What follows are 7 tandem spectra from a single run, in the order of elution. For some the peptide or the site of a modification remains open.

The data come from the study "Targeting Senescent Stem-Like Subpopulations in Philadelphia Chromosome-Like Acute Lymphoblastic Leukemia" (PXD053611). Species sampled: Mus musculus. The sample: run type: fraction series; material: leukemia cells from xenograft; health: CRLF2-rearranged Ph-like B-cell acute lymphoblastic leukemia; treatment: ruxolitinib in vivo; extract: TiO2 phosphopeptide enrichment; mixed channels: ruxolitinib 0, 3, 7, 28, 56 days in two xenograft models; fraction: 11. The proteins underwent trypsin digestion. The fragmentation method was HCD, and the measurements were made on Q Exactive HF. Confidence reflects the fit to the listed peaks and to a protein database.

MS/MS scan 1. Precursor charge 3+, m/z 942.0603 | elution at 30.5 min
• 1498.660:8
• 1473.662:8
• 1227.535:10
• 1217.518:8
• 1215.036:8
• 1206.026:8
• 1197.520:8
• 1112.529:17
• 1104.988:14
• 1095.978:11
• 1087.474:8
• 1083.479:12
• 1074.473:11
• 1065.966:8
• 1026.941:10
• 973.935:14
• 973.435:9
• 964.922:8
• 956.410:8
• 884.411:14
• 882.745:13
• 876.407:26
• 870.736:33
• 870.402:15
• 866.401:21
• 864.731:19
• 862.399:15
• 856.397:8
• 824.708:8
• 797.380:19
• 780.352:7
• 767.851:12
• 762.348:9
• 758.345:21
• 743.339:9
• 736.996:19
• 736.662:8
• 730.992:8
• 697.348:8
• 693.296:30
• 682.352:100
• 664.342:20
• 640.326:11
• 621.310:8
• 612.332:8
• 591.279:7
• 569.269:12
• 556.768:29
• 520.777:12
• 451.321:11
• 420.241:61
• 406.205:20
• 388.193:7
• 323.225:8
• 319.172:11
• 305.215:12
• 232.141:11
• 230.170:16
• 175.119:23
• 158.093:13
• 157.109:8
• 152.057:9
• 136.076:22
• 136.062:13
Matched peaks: {"Y immonium": 136.076, "y1-H2O": 157.109, "y1-NH3": 158.093, "y1": 175.119, "y2": 232.141, "cleaved tag": 305.215, "y3": 319.172, "y4-H2O": 388.193, "y4": 406.205, "b1": 420.241, "b8++": 556.768, "y5": 569.269, "b9-H3PO4++": 591.279, "a3": 612.332, "b3": 640.326, "y6-H2O": 664.342, "y6": 682.352, "b4": 697.348, "y7-NH3": 780.352, "y7": 797.380, "y8-H2O": 866.401, "y8": 884.411, "b8": 1112.529}
Assignment: (tmtpro)-DGYGGSRDS(ph)YSSS(ph)RSDLYSSGR at M+1
Confidence: 25%
Lower-ranked matches: (tmtpro)-DGYGGSRDS(ph)YSS(ph)SRSDLYSSGR at M+1, probability 20%; (tmtpro)-DGYGGSRDS(ph)YSSSRS(ph)DLYSSGR at M+1, probability 15%; (tmtpro)-DGYGGSRDS(ph)YS(ph)SSRSDLYSSGR at M+1, probability 15%; anything else, probability 25%
These differ only in where the modification sits.

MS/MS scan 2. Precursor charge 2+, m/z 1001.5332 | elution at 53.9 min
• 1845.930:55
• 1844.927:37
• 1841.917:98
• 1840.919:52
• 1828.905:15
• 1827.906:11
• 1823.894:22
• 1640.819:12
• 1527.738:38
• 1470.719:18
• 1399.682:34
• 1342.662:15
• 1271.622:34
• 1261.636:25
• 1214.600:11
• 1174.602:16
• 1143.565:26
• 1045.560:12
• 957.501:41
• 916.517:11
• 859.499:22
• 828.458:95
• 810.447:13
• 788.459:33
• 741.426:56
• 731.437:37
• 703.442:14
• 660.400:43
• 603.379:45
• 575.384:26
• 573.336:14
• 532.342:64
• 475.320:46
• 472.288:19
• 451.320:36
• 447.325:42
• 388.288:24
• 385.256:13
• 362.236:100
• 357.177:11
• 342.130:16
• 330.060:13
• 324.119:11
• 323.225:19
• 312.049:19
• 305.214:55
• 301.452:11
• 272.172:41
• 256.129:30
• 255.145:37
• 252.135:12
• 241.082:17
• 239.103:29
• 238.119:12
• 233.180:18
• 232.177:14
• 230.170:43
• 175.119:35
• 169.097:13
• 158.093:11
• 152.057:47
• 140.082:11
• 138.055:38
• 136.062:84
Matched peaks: {"y1-NH3": 158.093, "y1": 175.119, "cleaved tag": 305.214, "a2": 447.325, "b2": 475.320, "b3": 532.342, "a4": 575.384, "b4": 603.379, "b5": 660.400, "b7": 788.459, "b8": 859.499, "y10": 1143.565, "y11": 1214.600, "y13": 1342.662, "y14": 1399.682, "y15": 1470.719, "y16": 1527.738}
Assignment: (tmtpro)-AVGAGGAAAAS(ph)GLAVYRR
Confidence: 65%
Lower-ranked matches: (tmtpro)-AVGAGGAAAASGLAVY(ph)RR, probability 15%; anything else, probability 20%
These differ only in where the modification sits.

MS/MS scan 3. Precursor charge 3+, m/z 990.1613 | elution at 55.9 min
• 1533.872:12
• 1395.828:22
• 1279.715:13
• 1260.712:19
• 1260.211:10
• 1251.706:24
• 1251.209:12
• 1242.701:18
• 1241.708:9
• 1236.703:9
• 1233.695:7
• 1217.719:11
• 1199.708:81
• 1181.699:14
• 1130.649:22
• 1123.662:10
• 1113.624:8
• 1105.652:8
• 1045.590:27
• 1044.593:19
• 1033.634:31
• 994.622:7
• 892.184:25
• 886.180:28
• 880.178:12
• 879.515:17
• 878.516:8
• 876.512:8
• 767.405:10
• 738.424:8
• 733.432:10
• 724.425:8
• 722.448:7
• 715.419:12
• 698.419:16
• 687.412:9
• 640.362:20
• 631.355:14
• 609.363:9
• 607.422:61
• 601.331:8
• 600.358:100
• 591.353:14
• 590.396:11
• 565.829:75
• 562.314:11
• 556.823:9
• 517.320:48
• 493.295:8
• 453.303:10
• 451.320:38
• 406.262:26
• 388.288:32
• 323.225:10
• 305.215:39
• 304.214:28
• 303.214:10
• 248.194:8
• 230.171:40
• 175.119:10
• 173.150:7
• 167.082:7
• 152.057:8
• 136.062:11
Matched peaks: {"y2++": 304.214, "cleaved tag": 305.215, "b1": 406.262, "y1": 451.320, "b2": 493.295, "y6++": 517.320, "b3-H3PO4": 562.314, "y2-NH3": 590.396, "y8-H3PO4++": 600.358, "y2": 607.422, "y10-H3PO4++": 698.419, "y3": 722.448, "b4-H3PO4": 994.622, "y6": 1033.634, "b5-H3PO4": 1123.662, "y8-H3PO4": 1199.708, "y10-H3PO4": 1395.828}
Assignment: (tmtpro)-TSS(ph)K(tmtpro)ESS(ph)PVPS(ph)PTLDRK(tmtpro)
Confidence: 60%
Lower-ranked matches: (tmtpro)-TSSK(tmtpro)ES(ph)S(ph)PVPS(ph)PTLDRK(tmtpro), probability 25%; (tmtpro)-TSS(ph)K(tmtpro)ES(ph)SPVPS(ph)PTLDRK(tmtpro), probability 10%
These differ only in where the modification sits.

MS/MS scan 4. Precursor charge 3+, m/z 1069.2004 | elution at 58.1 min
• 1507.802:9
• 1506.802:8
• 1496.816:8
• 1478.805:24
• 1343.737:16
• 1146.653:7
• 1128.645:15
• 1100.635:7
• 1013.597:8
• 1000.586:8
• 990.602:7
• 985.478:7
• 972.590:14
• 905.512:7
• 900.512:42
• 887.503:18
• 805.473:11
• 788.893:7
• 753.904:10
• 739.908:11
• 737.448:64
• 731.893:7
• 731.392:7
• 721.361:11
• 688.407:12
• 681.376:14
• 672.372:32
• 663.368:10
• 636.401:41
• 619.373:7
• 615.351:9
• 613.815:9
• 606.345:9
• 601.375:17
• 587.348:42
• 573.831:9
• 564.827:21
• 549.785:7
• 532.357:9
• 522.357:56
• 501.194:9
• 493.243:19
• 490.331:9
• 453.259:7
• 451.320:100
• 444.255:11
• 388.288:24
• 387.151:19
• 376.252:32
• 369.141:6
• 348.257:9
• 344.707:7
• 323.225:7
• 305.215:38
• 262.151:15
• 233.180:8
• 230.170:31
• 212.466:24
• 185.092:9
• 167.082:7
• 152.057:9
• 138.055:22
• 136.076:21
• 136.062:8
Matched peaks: {"Y immonium": 136.076, "int. PS-H2O": 167.082, "int. PS": 185.092, "cleaved tag": 305.215, "b4-H3PO4++": 344.707, "a1": 348.257, "b1": 376.252, "int. PSSD": 387.151, "b6-H3PO4++": 444.255, "y1": 451.320, "b6++": 493.243, "int. PSSDN": 501.194, "y2": 522.357, "b2": 532.357, "b7++": 549.785, "b8-H3PO4++": 564.827, "b3-H3PO4": 601.375, "b8++": 613.815, "b9-H3PO4++": 615.351, "y3-NH3": 619.373, "y3": 636.401, "b10-H3PO4++": 672.372, "b4-H3PO4": 688.407, "b10++": 721.361, "y4": 737.448, "b11-H3PO4++": 753.904, "b6-H3PO4": 887.503, "y5": 900.512, "b6": 985.478, "b7-H3PO4": 1000.586, "y6": 1013.597, "y7": 1100.635, "b8-H3PO4": 1128.645, "b10-H3PO4": 1343.737, "b11-H3PO4": 1506.802, "b11-H3PO4 isotope": 1507.802}
Assignment: (tmtpro)-ARS(ph)SAQLQTNYPSSDNSLYTNAK(tmtpro) at M+1
Confidence: 95%
Formula: C121[13C]14H217N34[15N]4O49P; Backbone bonds with an ion: 13 of 22

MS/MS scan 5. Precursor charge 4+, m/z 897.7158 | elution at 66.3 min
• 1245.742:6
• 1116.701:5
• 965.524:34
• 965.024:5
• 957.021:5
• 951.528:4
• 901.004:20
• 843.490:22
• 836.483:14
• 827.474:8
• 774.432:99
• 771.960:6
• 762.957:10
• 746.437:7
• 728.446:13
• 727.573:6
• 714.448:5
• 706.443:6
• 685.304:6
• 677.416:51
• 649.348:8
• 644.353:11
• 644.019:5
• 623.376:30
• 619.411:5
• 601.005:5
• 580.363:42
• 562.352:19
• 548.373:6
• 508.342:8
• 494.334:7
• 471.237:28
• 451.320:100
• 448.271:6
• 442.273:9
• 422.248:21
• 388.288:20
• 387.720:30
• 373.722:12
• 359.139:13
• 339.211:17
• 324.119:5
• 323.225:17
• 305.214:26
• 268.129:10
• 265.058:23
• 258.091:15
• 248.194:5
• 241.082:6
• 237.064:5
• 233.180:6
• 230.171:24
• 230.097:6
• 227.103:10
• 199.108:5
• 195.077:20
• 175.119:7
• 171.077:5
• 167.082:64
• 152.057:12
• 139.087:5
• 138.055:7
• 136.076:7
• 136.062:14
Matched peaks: {"int. EP-CO": 199.108, "int. EP": 227.103, "int. PC(cam)-CO": 230.097, "int. PS(ph)-CO": 237.064, "int. PC(cam)": 258.091, "int. PS(ph)": 265.058, "cleaved tag": 305.214, "y3++": 339.211, "int. PC(cam)T": 359.139, "y4-H3PO4++": 373.722, "y5-H3PO4++": 422.248, "b1": 442.273, "b6+++": 448.271, "y1": 451.320, "y5++": 471.237, "b3++": 494.334, "y2-H2O": 562.352, "y2": 580.363, "b10+++": 601.005, "b5++": 623.376, "b11+++": 644.019, "b11+++ isotope": 644.353, "y3": 677.416, "int. PLSEEE": 685.304, "b7++": 728.446, "y4-H3PO4": 746.437, "b8-H2O++": 762.957, "b8++": 771.960, "b9-H2O++": 827.474, "b9++": 836.483, "y5-H3PO4": 843.490, "b10++": 901.004, "b11-NH3++": 957.021, "b11++": 965.524, "b4": 1116.701, "b5": 1245.742}
Assignment: (tmtpro)-HIK(tmtpro)EEPLSEEEPC(cam)TSTAVPS(ph)PEK(tmtpro) at M+1
Confidence: 99%
Formula: C134[13C]21H252N31[15N]6O54PS; Backbone bonds with an ion: 14 of 22; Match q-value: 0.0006

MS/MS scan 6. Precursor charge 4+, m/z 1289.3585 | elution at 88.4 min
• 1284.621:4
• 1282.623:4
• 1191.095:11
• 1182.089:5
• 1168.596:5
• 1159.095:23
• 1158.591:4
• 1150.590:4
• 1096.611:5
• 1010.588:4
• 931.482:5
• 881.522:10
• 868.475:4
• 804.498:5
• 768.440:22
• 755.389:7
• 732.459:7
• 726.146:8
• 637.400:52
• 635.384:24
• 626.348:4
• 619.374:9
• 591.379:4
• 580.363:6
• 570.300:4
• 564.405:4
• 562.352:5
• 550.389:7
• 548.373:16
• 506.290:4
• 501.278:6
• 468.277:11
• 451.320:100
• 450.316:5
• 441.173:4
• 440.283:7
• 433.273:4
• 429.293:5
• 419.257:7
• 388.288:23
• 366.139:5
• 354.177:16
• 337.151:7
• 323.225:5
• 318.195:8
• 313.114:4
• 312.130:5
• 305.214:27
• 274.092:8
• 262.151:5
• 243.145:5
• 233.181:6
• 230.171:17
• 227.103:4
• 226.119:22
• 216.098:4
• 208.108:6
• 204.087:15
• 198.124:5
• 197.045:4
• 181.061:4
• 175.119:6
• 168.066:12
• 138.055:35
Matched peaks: {"cleaved tag": 305.214, "int. QPQ": 354.177, "a1": 440.283, "y1": 451.320, "b1": 468.277, "b3": 626.348, "y2": 637.400, "b4": 755.389, "y3": 768.440, "b5": 868.475, "y4": 881.522, "b11++": 931.482, "y6": 1096.611, "b9": 1282.623}
Assignment: (tmtpro)-YGTELNQGDM(ox)K(tmtpro)PPSYDS(ph)DEGNETEVQPQQNSQLMWK(tmtpro) at M+2
Confidence: 25%
Lower-ranked matches: (tmtpro)-YGTELNQGDM(ox)K(tmtpro)PPS(ph)YDSDEGNETEVQPQQNSQLMWK(tmtpro) at M+2, probability 25%; (tmtpro)-YGTELNQGDM(ox)K(tmtpro)PPSYDSDEGNET(ph)EVQPQQNSQLMWK(tmtpro) at M+2, probability 15%; (tmtpro)-YGTELNQGDM(ox)K(tmtpro)PPSYDSDEGNETEVQPQQNS(ph)QLMWK(tmtpro) at M+2, probability 5%; anything else, probability 30%
These differ only in where the modification sits.

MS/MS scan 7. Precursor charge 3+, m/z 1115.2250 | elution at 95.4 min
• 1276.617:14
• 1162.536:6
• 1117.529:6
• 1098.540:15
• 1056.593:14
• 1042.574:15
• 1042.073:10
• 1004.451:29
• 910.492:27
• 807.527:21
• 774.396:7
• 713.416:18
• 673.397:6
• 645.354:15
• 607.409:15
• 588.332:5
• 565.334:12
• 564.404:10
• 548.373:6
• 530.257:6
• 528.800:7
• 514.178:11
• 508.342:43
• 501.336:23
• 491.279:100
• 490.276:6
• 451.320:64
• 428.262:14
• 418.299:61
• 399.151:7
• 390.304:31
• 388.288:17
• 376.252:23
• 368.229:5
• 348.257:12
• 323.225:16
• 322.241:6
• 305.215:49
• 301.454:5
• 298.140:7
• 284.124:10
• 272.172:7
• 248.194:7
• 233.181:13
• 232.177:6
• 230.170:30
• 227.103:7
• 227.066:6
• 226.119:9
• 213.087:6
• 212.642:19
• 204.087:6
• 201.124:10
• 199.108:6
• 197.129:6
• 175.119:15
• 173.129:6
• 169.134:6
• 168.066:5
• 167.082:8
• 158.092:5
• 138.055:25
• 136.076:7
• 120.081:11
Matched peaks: {"int. EPG": 284.124, "int. PAE": 298.140, "cleaved tag": 305.215, "a1": 390.304, "b1": 418.299, "y1": 451.320, "b2-CH4SO": 501.336, "y2": 508.342, "b2": 565.334, "y3": 607.409, "b4-CH4SO": 713.416, "y5": 807.527, "y17++": 1042.073, "y17++ isotope": 1042.574, "b8-H3PO4": 1162.536}
Assignment: (tmtpro)-IM(ox)PDSNDS(ph)PPAEREPGEVVDSLVGK(tmtpro) at M+1
Confidence: 60%
Lower-ranked matches: (tmtpro)-IM(ox)PDS(ph)NDSPPAEREPGEVVDSLVGK(tmtpro) at M+1, probability 30%
These differ only in where the modification sits.